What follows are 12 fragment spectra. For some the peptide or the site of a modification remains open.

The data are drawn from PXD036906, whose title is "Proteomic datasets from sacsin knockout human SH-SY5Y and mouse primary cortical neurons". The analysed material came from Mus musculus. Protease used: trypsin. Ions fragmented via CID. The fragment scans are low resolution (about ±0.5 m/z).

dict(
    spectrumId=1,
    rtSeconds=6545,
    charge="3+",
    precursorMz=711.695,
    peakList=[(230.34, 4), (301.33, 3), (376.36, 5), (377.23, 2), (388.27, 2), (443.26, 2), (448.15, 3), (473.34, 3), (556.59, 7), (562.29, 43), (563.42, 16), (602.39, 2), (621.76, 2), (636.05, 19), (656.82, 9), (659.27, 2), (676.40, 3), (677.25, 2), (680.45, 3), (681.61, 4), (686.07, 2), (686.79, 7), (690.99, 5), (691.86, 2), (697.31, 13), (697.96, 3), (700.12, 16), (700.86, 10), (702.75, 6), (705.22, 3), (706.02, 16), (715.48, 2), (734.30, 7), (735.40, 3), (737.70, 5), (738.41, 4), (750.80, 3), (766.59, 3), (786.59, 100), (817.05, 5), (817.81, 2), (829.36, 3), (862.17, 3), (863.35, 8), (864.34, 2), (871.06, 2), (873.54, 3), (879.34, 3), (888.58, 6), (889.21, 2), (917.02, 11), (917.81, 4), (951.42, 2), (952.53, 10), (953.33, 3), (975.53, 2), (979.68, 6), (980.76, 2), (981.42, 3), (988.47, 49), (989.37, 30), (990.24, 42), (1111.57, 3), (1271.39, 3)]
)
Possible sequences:
1. (tmt)-ASLTLFC(cam)PEEGDWK(tmt) plus a sodium ion in place of a proton (+21.982 Da), site not determined, very likely, 90%
Fragment annotation:
ion	m/z
b1	301.33
y1	376.36
b2	388.27
a3	473.34
y2	562.29
y2 iso1	563.42
b4	602.39
b9++ or y8++	636.05
y3-H2O	659.27
b5-H2O	697.31
b10++	700.12
p-H2O+++	706.02
b5	715.48
y4	734.30
y4 iso1	735.40
y10++	766.59
b12++	786.59
y11++	817.05
y5	863.35
y5 iso1	864.34
y12++	873.54
b13++	879.34
y13++	917.02
y7	1111.57
y8	1271.39

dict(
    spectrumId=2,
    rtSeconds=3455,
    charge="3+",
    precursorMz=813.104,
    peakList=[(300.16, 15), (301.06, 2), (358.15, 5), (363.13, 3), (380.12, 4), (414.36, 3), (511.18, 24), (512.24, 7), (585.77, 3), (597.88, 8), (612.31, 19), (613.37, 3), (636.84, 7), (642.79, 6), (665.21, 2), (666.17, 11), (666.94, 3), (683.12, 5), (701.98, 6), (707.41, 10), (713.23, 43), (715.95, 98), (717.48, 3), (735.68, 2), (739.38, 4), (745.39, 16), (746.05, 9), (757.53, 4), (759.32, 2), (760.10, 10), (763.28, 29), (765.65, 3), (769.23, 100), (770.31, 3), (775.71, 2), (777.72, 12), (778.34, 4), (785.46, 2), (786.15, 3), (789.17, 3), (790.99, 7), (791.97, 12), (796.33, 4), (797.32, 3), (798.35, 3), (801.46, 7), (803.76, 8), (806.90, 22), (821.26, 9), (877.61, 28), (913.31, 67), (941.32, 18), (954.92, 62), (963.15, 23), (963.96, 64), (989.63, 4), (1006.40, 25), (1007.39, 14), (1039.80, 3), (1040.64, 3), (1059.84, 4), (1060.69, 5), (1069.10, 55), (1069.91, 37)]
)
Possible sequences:
1. (tmt)-QPPPNRC(cam)DHVPLLATPNPAL isolated at M+1, near certain, 98%
Fragment annotation:
ion	m/z
y3	300.16
b1	358.15
y5	511.18
y5 iso1	512.24
b8++	597.88
y6	612.31
y6 iso1	613.37
y7-H2O	665.21
b9++ or y7-NH3	666.17
b17+++	713.23
b10++	715.95
b5-H2O or b18+++	745.39
y14++	759.32
b5	763.28
b19+++	769.23
y8-H2O	778.34
y8	796.33
p-H2O+++	806.90
b12++	821.26
b13++	877.61
b14++	913.31
b15-H2O++ or b15-NH3++	954.92
b15++	963.96
y10	1006.40
y10 iso1	1007.39
b17++	1069.10

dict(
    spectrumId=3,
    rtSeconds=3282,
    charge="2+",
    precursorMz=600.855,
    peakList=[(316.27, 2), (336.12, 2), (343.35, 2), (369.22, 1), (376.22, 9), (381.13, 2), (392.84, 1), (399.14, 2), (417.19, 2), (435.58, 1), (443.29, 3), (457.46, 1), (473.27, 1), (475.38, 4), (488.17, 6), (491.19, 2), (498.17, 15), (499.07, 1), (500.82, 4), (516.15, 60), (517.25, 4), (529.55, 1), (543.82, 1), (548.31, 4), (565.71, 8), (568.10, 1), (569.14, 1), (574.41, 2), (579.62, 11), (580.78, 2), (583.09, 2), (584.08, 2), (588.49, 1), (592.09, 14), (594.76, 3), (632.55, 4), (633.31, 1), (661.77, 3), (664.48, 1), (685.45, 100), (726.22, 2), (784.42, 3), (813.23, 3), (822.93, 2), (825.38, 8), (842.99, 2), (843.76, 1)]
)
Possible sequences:
1. AESEVPIVK(tmt), near certain, 99%
Fragment annotation:
ion	m/z
y4++	343.35
y1	376.22
b4-H2O	399.14
b4	417.19
y2	475.38
a5	488.17
b5-H2O	498.17
b5-H2O iso1	499.07
y7++	500.82
b5	516.15
b5 iso1	517.25
p-H2O++	592.09
y4	685.45
b7	726.22
y5	784.42
b8	825.38

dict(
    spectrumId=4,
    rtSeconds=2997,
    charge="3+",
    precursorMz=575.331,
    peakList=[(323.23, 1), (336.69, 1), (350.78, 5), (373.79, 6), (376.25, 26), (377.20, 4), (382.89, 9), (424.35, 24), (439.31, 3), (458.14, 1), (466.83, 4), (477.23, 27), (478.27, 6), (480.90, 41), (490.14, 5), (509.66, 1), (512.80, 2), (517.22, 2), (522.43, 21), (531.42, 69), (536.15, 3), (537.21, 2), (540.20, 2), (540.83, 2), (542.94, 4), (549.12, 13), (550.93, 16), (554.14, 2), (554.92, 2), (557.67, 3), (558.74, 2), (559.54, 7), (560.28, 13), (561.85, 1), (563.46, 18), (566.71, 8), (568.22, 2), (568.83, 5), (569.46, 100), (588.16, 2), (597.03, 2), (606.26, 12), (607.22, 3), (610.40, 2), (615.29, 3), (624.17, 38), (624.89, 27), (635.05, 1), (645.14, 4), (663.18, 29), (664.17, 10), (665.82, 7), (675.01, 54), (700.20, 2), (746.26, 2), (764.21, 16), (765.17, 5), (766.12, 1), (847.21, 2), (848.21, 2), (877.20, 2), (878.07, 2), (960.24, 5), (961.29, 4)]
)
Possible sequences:
1. (tmt)-H(cam)IYFITGETK(tmt), likely, 70%
Fragment annotation:
ion	m/z
y1	376.25
y1 iso1	377.20
y5++	382.89
b4++ or b1	424.35
y6++	439.31
y2	477.23
y2 iso1	478.27
b5++	480.90
b6-H2O++	522.43
b6++	531.42
b7-H2O++	550.93
b7++	560.28
p-H2O+++	569.46
y3	606.26
y3 iso1	607.22
b8++	624.17
y4	663.18
y4 iso1	664.17
b9++	675.01
b3	700.20
y5	764.21
y5 iso1	765.17

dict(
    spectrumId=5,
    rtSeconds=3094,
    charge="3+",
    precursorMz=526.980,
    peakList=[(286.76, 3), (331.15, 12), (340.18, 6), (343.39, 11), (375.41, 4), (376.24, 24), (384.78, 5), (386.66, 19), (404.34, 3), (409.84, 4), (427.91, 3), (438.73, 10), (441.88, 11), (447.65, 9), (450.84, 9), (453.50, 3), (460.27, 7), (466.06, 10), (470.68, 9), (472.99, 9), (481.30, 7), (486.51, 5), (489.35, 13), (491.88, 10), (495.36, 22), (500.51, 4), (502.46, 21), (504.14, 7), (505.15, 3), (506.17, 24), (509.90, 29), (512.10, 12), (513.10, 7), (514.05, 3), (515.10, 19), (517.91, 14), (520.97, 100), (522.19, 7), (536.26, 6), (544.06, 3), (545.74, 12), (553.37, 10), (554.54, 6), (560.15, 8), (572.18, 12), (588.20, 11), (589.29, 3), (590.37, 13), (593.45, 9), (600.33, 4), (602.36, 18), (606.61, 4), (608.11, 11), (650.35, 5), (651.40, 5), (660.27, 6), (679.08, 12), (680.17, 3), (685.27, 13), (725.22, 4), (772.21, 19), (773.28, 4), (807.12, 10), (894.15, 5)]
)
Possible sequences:
1. (tmt)-YGGTAQSLT(-h2o)LK(tmt), very likely, 90%
Fragment annotation:
ion	m/z
b5-H2O++	331.15
b5++	340.18
y1	376.24
y5++	386.66
b7-H2O++	438.73
b7++	447.65
y6++	450.84
y2	489.35
b8++	504.14
p-H2O+++	520.97
b9++	545.74
y3	572.18
b10++	602.36
b4	608.11
b5	679.08
b5 iso1	680.17
y4	685.27
y5	772.21
y5 iso1	773.28
b6	807.12
b7	894.15

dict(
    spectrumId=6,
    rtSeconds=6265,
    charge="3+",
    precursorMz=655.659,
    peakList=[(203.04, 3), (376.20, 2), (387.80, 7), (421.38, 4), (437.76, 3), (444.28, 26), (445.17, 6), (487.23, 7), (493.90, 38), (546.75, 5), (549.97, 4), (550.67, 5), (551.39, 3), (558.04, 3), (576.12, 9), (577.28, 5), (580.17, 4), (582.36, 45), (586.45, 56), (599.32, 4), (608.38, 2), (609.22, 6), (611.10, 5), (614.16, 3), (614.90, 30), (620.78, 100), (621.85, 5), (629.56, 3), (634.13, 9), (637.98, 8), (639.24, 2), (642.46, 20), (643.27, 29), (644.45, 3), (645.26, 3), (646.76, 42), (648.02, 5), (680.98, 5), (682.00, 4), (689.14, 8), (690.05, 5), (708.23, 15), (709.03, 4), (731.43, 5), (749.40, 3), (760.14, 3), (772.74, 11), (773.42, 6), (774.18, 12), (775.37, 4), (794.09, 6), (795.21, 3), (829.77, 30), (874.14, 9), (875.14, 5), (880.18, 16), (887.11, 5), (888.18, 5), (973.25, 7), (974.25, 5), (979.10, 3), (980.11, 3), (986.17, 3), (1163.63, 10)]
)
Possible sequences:
1. (tmt)-NNSNDIVNAIMELTM(cam), toss-up, 40%
Fragment annotation:
ion	m/z
y3	421.38
b6++	444.28
b7++	493.90
b9++	586.45
b10-H2O++	634.13
b10++	643.27
b11++	708.23
b12++	772.74
b5	774.18
b5 iso1	775.37
b13++	829.77
b14++	880.18

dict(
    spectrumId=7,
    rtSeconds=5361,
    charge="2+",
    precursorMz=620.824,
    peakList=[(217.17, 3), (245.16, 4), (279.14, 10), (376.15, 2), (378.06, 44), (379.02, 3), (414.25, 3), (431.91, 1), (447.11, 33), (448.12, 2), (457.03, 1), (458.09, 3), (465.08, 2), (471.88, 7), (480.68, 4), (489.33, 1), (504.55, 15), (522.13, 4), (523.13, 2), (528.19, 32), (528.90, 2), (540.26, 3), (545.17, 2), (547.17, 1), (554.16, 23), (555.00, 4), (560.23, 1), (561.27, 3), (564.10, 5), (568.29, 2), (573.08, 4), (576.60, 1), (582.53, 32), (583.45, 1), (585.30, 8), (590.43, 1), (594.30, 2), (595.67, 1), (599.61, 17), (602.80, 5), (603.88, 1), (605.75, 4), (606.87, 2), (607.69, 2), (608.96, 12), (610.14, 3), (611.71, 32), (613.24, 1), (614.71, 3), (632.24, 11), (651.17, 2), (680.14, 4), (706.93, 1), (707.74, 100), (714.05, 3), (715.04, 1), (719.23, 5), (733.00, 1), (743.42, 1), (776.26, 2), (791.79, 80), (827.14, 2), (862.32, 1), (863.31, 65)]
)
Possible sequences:
1. (tmt)-AIFASGSPFD, near certain, 99%
Fragment annotation:
ion	m/z
y3	378.06
y3 iso1	379.02
b2	414.25
y4	465.08
y5	522.13
y5 iso1	523.13
b3	561.27
y6	608.96
y6 iso1	610.14
p-H2O++	611.71
b4	632.24
y7	680.14
b5	719.23
b6	776.26
y8	827.14
b7	863.31

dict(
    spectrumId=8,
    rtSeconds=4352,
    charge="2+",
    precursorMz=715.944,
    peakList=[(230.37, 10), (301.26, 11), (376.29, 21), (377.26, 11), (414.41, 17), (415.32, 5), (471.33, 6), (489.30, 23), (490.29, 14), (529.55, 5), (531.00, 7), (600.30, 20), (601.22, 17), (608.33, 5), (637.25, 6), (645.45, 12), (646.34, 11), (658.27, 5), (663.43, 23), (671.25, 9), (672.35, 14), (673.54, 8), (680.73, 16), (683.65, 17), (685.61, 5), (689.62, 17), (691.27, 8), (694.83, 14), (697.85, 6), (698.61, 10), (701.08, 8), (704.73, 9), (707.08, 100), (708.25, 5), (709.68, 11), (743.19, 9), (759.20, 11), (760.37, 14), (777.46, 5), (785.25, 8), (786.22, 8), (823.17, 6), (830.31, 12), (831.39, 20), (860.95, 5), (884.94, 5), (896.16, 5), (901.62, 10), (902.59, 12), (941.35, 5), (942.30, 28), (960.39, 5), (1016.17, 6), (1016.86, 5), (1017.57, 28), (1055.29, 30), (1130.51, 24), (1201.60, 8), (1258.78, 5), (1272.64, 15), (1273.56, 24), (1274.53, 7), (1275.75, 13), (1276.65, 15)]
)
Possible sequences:
1. (tmt)-ALGEANGVLK(tmt) isolated at M+1, toss-up, 50%
2. (tmt)-ALGEAN(deam)GVLK(tmt), toss-up, 45%
Fragment annotation under the best match:
ion	m/z
b1	301.26
y1	376.29
b2	414.41
b2 iso1	415.32
y2	489.30
b4	600.30
y4	645.45
b5	671.25
b6	785.25
y6	830.31

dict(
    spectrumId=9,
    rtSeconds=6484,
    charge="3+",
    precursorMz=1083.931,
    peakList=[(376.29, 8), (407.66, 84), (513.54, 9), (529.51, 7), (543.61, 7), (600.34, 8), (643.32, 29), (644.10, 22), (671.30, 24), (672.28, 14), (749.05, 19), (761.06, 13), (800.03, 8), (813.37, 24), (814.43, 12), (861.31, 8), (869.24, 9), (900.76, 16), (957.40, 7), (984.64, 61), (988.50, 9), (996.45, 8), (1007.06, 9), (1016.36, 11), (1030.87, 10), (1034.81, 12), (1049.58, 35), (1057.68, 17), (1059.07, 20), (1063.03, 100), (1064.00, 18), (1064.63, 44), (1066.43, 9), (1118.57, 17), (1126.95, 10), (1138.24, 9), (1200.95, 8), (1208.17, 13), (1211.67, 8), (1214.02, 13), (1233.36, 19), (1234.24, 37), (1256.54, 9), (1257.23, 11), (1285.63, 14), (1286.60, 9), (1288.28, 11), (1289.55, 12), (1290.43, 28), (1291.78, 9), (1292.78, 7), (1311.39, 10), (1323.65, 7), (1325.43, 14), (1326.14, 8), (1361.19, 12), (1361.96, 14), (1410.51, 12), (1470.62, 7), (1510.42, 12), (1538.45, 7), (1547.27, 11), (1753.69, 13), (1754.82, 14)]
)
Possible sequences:
1. (tmt)-SLVAAPVEIAEC(cam)GPEPIPYPDPALK(tmt)R isolated at M+2, toss-up, 45%
Fragment annotation:
ion	m/z
y5++	407.66
y7++	513.54
b3	529.51
b4	600.34
y9++ or a5	643.32
b5	671.30
b5 iso1	672.28
y5	813.37
y5 iso1	814.43
y13++	861.31
b8	996.45
b18++	1030.87
y16++	1034.81
y18++	1126.95
y9	1285.63
y9 iso1	1286.60
y21++	1289.55
b11-H2O	1291.78
b11-H2O iso1	1292.78

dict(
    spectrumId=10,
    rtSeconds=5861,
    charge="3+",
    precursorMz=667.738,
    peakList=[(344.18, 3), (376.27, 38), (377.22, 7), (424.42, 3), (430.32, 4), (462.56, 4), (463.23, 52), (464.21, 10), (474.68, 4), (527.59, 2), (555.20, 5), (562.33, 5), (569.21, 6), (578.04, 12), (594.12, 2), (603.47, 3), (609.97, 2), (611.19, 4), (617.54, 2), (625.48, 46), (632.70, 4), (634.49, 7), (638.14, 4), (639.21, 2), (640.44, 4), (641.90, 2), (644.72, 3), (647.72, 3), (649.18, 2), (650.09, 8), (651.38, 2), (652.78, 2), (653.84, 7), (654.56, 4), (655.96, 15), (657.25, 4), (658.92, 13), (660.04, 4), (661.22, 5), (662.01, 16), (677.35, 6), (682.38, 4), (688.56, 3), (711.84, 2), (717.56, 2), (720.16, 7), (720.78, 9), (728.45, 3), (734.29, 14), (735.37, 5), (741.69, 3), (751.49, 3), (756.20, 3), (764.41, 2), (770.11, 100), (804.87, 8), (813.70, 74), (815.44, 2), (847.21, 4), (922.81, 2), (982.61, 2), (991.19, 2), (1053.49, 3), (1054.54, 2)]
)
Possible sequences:
1. (tmt)-LLLINN(deam)AATLGDVSK(tmt), likely, 70%
2. (tmt)-LLLIN(deam)NAATLGDVSK(tmt), long shot, 25%
Fragment annotation under the best match:
ion	m/z
y1	376.27
y1 iso1	377.22
y2	463.23
y2 iso1	464.21
y3	562.33
b9++	578.04
b10-H2O++	625.48
p-H2O+++	662.01
y4	677.35
b4	682.38
b12++	720.78
y5	734.29
y5 iso1	735.37
b13++	770.11
b14++	813.70
b7	982.61
b8	1053.49
b8 iso1	1054.54

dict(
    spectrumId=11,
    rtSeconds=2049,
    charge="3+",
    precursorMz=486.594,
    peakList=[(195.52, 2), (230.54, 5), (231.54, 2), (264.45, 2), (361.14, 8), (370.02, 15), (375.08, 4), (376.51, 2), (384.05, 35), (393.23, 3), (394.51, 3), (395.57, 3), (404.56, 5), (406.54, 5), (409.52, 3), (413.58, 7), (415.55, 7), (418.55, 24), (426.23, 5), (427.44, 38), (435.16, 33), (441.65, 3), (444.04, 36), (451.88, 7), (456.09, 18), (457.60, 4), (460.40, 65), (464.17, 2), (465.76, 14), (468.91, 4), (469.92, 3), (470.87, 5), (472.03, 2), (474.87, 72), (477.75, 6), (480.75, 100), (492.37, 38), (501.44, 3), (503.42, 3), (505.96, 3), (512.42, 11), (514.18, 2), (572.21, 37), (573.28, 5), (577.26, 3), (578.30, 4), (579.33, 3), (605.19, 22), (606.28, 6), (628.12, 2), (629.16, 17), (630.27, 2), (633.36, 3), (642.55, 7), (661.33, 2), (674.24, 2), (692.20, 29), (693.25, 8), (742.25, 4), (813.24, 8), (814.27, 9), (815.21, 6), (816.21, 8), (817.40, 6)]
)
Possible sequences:
1. (tmt)-NLN(deam)GHSIGPYR, near certain, 98%
Fragment annotation:
ion	m/z
b5++	384.05
b6-NH3++ or b6-H2O++	418.55
b6++	427.44
y3	435.16
y8++	444.04
b7-H2O++	474.87
p-H2O+++	480.75
y4 or y9-H2O++	492.37
b8++	512.42
b3	572.21
b3 iso1	573.28
y5	605.19
y5 iso1	606.28
b4	629.16
b4 iso1	630.27
y6	692.20
y6 iso1	693.25

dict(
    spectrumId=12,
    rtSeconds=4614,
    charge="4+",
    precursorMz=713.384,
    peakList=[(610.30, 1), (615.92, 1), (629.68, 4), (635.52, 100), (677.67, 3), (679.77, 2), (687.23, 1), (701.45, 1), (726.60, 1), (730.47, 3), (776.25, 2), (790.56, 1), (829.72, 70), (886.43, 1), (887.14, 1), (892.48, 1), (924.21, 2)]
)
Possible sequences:
1. (tmt)-ILYNGPEITK(tmt)EEEAC(cam)QDLLR isolated at M+1, toss-up, 45%
Fragment annotation: none made